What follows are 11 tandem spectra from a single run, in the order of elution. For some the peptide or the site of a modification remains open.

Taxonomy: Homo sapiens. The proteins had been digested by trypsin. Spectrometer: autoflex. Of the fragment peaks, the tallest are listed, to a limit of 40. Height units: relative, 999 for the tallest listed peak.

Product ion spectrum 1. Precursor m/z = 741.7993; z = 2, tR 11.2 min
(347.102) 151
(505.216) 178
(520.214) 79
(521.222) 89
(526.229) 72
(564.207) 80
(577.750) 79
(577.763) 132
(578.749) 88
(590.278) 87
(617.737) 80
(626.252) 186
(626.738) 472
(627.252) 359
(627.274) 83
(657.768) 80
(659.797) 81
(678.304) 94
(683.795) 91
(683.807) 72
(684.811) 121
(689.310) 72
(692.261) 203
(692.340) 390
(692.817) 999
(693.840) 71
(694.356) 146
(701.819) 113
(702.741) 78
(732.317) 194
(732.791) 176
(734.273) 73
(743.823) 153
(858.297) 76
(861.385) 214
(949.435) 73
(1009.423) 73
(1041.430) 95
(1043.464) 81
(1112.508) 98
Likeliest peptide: VMHS(+79.97)SPSSPSSDGK
Assignment confidence: 0.55
Other candidates: VMHSS(+79.97)PSSPSSDGK 0.35
The fragments leave the site open.
Species: Homo sapiens
Peak identities, assuming the first:
m/z 577.763: y12-H3PO4^2
m/z 590.278: y6
m/z 617.737: y12-H2O^2
m/z 626.738: y12^2
m/z 692.261: y13^2
m/z 692.817: precursor-H3PO4^2
m/z 732.791: precursor-H2O^2
m/z 861.385: y9

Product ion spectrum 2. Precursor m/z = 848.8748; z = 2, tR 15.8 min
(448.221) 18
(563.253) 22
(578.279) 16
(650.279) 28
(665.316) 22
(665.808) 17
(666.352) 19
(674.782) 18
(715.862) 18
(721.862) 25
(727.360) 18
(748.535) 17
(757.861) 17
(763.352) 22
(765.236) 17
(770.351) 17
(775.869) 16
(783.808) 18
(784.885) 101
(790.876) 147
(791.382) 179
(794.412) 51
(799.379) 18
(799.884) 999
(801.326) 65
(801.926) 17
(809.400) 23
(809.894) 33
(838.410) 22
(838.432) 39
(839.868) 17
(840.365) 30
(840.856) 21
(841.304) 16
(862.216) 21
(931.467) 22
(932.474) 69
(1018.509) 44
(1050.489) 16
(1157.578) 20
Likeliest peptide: S(+79.97)SLSSHSHQSQIYR
Assignment confidence: 0.55
Other candidates: SS(+79.97)LSSHSHQSQIYR 0.40
The fragments leave the site open.
Species: Homo sapiens
Peak identities, assuming the first:
m/z 578.279: y9^2
m/z 665.316: y11^2
m/z 666.352: y5
m/z 721.862: y12^2
m/z 794.412: y6
m/z 799.884: precursor-H3PO4^2
m/z 839.868: precursor-H2O^2
m/z 840.365: precursor-NH3^2
m/z 931.467: y7
m/z 1018.509: y8

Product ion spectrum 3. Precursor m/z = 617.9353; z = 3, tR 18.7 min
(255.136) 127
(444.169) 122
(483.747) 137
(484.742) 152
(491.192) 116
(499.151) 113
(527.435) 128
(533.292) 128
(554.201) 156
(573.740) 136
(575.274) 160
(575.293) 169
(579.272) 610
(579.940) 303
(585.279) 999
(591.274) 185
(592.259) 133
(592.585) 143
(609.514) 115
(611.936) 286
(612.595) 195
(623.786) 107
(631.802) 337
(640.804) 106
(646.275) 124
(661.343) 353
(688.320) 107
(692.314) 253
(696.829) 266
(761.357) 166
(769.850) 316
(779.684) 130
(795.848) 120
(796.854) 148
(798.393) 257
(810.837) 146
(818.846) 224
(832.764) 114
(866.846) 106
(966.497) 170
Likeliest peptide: SKEESSGT(+79.97)PAHQMNLR
Assignment confidence: 0.55
Other candidates: SKEESS(+79.97)GTPAHQMNLR 0.20; SKEES(+79.97)SGTPAHQMNLR 0.15
The fragments leave the site open.
Species: Homo sapiens
Peak identities, assuming the first:
m/z 483.747: y8^2
m/z 533.292: y4
m/z 585.279: precursor-H3PO4^3
m/z 611.936: precursor-H2O^3
m/z 640.804: y12-H3PO4^2
m/z 646.275: y11^2
m/z 661.343: y5
m/z 769.850: y14-H3PO4^2
m/z 798.393: y6
m/z 818.846: y14^2
m/z 966.497: y8

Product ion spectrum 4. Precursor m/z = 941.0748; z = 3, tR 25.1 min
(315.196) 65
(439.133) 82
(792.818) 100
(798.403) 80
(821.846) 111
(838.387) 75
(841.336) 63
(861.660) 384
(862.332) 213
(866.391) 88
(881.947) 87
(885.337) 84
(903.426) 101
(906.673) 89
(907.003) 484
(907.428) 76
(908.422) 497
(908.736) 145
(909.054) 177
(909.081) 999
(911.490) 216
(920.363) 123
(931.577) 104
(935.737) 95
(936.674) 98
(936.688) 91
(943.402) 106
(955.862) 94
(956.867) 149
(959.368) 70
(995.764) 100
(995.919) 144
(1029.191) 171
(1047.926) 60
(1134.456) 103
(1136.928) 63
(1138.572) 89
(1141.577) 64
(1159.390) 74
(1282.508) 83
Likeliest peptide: S(+79.97)RDESASETSTPSEHSAAPSPQVEVR
Assignment confidence: 0.20
Other candidates: SRDESASETSTPSEHS(+79.97)AAPSPQVEVR 0.15; SRDESASETSTPS(+79.97)EHSAAPSPQVEVR 0.10
The fragments leave the site open.
Peak identities, assuming the first:
m/z 439.133: b3
m/z 841.336: b15^2
m/z 908.422: precursor-H3PO4^3
m/z 911.490: y8
m/z 920.363: b17^2
m/z 955.862: b18^2
m/z 1047.926: b20^2

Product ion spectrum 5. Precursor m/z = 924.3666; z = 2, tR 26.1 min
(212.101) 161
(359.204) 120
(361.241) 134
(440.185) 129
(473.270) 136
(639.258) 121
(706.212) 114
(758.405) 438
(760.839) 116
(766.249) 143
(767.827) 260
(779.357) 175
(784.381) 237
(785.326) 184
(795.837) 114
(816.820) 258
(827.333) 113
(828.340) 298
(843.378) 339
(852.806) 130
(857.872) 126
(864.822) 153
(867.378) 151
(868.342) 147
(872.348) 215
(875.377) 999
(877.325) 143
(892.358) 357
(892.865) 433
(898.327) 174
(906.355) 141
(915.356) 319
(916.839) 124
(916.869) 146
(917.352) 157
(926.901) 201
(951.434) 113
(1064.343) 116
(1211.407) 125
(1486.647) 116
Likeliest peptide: SQHSS(+79.97)GNGNDFEM(+15.99)ITK
Assignment confidence: 0.85
Other candidates: none close
Precursor error: -0.4 ppm | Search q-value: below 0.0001 | Species: Homo sapiens | Stretches of unproven order: S1-Q2, H3-S4, S5-D10, E12-M13, I14-K16
Peak identities:
m/z 361.241: y3
m/z 440.185: b4
m/z 767.827: y14-H3PO4^2
m/z 784.381: y6
m/z 816.820: y14^2
m/z 872.348: y15-NH3^2
m/z 875.377: precursor-H3PO4^2
m/z 892.358: precursor-CH4SO^2
m/z 892.865: precursor-CH4SO^2+i
m/z 915.356: precursor-H2O^2
m/z 1064.343: b10
m/z 1211.407: b11

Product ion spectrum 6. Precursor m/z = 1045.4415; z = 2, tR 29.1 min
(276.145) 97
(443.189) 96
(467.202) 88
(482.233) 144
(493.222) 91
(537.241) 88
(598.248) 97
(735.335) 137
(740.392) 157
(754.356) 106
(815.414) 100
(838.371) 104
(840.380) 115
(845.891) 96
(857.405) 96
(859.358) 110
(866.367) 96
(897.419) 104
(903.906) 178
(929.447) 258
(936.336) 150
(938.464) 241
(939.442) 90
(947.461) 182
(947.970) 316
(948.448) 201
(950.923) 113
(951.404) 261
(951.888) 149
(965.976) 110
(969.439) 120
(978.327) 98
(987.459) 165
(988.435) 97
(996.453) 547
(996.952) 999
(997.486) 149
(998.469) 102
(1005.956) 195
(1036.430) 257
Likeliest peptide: STPSHGSVSSLNSTGS(+79.97)LS(+79.97)PK
Assignment confidence: 0.15
Other candidates: STPSHGSVSSLNS(+79.97)TGSLS(+79.97)PK 0.15; STPSHGSVSS(+79.97)LNSTGSLS(+79.97)PK 0.05; STPSHGSVSSLNST(+79.97)GSLS(+79.97)PK 0.05
The fragments leave the site open.
Peak identities, assuming the first:
m/z 735.335: b8-H2O
m/z 838.371: y8-H3PO4
m/z 840.380: b9
m/z 859.358: y16^2
m/z 936.336: y8
m/z 951.404: y18^2
m/z 996.453: precursor-H3PO4^2
m/z 996.952: precursor-H3PO4^2+i
m/z 1036.430: precursor-H2O^2

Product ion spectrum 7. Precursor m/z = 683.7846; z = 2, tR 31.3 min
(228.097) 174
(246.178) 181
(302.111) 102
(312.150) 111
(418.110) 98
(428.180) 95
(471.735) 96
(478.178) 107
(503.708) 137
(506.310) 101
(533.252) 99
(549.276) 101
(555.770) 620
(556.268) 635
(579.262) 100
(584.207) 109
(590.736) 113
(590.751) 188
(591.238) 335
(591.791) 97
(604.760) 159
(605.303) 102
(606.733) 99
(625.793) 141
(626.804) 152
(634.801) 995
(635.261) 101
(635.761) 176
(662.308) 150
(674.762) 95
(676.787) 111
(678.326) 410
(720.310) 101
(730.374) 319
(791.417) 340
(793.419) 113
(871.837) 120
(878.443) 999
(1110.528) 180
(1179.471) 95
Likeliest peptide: SAS(+79.97)YSLESTDVK
Assignment confidence: 0.98
Other candidates: none close
Precursor error: -11.3 ppm | Species: Homo sapiens | Stretches of unproven order: S1-A2, S3-Y4, E7-D10, V11-K12
Peak identities:
m/z 228.097: b3-H3PO4
m/z 246.178: y2
m/z 555.770: y10-H3PO4^2
m/z 556.268: y10-H3PO4^2+i
m/z 604.760: y10^2
m/z 634.801: precursor-H3PO4^2
m/z 678.326: y6
m/z 720.310: b7-H3PO4
m/z 791.417: y7
m/z 878.443: y8
m/z 1110.528: y10-H3PO4

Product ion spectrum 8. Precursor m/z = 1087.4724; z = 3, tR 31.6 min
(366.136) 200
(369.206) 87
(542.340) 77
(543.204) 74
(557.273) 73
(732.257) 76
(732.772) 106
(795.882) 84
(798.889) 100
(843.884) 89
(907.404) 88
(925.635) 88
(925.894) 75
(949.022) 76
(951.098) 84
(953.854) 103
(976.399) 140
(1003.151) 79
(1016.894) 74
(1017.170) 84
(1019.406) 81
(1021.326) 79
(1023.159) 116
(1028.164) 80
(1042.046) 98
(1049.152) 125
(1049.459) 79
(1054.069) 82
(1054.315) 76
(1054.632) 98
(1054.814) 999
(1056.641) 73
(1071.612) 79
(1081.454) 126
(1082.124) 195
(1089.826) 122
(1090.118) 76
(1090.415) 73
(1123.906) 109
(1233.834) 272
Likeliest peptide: S(+79.97)LEPAENVHGAGGGAFPASQTPSKPAS(+79.97)ADGHR
Assignment confidence: 0.20
Other candidates: S(+79.97)LEPAENVHGAGGGAFPASQTPS(+79.97)KPASADGHR 0.10; S(+79.97)LEPAENVHGAGGGAFPASQT(+79.97)PSKPASADGHR 0.10; S(+79.97)LEPAENVHGAGGGAFPAS(+79.97)QTPSKPASADGHR 0.10
The fragments leave the site open.
Peak identities, assuming the first:
m/z 369.206: y3
m/z 843.884: y16^2
m/z 951.098: y29^3
m/z 1054.814: precursor-H3PO4^3
m/z 1081.454: precursor-H2O^3

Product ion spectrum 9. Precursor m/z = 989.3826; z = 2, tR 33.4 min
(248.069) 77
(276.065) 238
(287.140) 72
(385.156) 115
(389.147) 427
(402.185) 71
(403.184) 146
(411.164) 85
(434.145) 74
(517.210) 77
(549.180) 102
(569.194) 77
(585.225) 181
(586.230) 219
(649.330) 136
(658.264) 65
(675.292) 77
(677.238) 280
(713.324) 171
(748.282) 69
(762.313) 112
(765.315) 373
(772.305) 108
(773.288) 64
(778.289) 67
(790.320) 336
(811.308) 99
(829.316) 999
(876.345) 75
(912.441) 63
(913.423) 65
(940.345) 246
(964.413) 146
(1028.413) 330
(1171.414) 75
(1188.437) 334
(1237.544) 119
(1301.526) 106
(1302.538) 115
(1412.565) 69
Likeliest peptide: DC(+57.02)LC(+57.02)QLC(+57.02)AQPM(+15.99)SSS(+79.97)PK
Assignment confidence: 0.95
Other candidates: none close
Precursor error: +0.2 ppm | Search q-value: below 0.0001 | Species: Homo sapiens | Stretches of unproven order: D1-C2, A8-Q9, P10-M11, S14-K16
Peak identities:
m/z 248.069: a2
m/z 276.065: b2
m/z 389.147: b3
m/z 411.164: y3
m/z 549.180: b4
m/z 585.225: y5
m/z 677.238: b5
m/z 765.315: y7-CH4SO
m/z 772.305: b6-H2O
m/z 773.288: b6-NH3
m/z 790.320: b6
m/z 811.308: y7-H2O
m/z 829.316: y7
m/z 940.345: y8-NH3
m/z 964.413: y9-CH4SO
m/z 1028.413: y9
m/z 1171.414: y10-NH3
m/z 1188.437: y10
m/z 1301.526: y11
m/z 1302.538: y11+i
m/z 1412.565: y12-NH3

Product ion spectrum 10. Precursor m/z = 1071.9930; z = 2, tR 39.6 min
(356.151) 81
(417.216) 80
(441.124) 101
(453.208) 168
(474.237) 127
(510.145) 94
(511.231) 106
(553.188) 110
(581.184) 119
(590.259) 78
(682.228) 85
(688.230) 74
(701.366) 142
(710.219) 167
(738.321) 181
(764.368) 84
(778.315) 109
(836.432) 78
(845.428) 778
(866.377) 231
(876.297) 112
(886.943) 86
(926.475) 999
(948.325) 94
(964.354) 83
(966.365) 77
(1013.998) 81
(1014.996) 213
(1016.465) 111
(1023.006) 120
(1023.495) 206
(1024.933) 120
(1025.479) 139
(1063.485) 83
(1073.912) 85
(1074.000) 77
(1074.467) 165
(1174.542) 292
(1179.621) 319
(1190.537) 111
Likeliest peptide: QSGT(+79.97)PPGMGAPGVPGAAGVGGAGGR
Assignment confidence: 0.75
Other candidates: QS(+79.97)GTPPGMGAPGVPGAAGVGGAGGR 0.15
The fragments leave the site open.
Species: Homo sapiens
Peak identities, assuming the first:
m/z 356.151: b4-H3PO4
m/z 417.216: y5
m/z 453.208: b5-H3PO4
m/z 474.237: y6
m/z 511.231: int. PPGMGA
m/z 688.230: b7-NH3
m/z 701.366: y9
m/z 738.321: b8-H3PO4
m/z 845.428: y21^2
m/z 866.377: b10-H3PO4
m/z 876.297: b9-NH3
m/z 886.943: y22-H3PO4^2
m/z 926.475: y12
m/z 964.354: b10
m/z 1023.006: precursor-H3PO4^2
m/z 1063.485: precursor-NH3^2
m/z 1179.621: y15

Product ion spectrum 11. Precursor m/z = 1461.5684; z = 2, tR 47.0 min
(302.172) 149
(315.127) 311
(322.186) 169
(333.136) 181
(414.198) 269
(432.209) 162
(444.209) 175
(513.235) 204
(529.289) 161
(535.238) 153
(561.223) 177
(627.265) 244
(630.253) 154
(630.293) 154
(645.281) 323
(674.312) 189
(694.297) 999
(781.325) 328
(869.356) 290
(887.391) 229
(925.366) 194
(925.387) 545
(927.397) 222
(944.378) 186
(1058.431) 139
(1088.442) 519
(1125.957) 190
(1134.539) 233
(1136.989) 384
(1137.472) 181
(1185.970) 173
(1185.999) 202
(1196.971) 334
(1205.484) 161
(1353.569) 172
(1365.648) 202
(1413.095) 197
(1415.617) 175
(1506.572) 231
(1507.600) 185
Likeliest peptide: SSASVSGS(+79.97)PSDGGFISSDEYGSSPC(+57.02)DFR
Assignment confidence: 0.70
Other candidates: SSASVSGSPS(+79.97)DGGFISSDEYGSSPC(+57.02)DFR 0.15
The fragments leave the site open.
Peak identities, assuming the first:
m/z 315.127: b4-H2O
m/z 322.186: y2
m/z 333.136: b4
m/z 414.198: b5-H2O
m/z 432.209: b5
m/z 645.281: b8-H3PO4
m/z 694.297: y5
m/z 781.325: y6
m/z 925.387: y8
m/z 944.378: b11-H3PO4
m/z 1058.431: b13-H3PO4
m/z 1088.442: y9
m/z 1196.971: y23-H3PO4^2
m/z 1205.484: b14-H3PO4
m/z 1506.572: y13